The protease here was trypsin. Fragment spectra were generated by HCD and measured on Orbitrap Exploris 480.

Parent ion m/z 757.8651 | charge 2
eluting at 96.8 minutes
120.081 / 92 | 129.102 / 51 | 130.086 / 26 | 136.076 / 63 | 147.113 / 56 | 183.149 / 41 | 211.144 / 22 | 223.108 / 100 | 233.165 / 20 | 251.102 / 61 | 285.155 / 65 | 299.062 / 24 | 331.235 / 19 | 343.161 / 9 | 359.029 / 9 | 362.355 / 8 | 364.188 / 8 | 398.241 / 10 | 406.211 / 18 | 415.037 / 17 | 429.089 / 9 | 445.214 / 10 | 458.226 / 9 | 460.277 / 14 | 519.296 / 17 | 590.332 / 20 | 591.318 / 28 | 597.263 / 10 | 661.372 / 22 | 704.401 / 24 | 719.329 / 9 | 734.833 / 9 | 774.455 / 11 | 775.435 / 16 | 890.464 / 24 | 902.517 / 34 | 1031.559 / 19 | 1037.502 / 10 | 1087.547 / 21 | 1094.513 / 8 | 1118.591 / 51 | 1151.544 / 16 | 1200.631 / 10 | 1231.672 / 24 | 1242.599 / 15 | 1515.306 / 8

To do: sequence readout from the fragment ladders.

The precursor is at m/z 757.8651, its charge is 2+, and its neutral mass is 1513.716 Da.

y series, C-terminal end first, starting from the mass of water plus a proton (19.018):
y1 147.113: +128.095 = K
y3 331.235: +184.122 = a gap consistent with A + L/I
y4 460.277: +129.042 = E
y5 591.318: +131.041 = M
y6 704.401: +113.083 = L/I
y7 775.435: +71.034 = A
y8 890.464: +115.029 = D
y9 1037.502: +147.038 = M(+15.99)
y10 1151.544: +114.042 = N
From the final y ion to the full peptide (MH+): 363.18 = residues left unassigned

b series from the N-terminal end, starting value H+ (1.007):
b2 251.102: +250.095 = a gap consistent with C + F, or S + Y
b3 364.188: +113.086 = L/I

Result: [gap 250.095]LNM[+15.9949]DALME[gap 184.122]K, incomplete where a mass is shown. Read L as L or I.

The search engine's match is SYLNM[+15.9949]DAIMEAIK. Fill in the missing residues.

Gap 250.095 -> SY (250.095)
Gap 184.122 -> AI (184.121)
The whole peptide comes to 1513.716 Da, against 1513.716 measured.

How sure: high, 99%
Ion assignments:
147.113: y1
331.235: y3
460.277: y4
591.318: y5
704.401: y6
775.435: y7
890.464: y8
1037.502: y9
1151.544: y10
251.102: b2
364.188: b3
129.102: y1-H2O
130.086: y1-NH3
1087.547: y10-CH4SO
1200.631: y11-CH4SO
223.108: a2
445.214: AIME internal
136.076: imm(Y)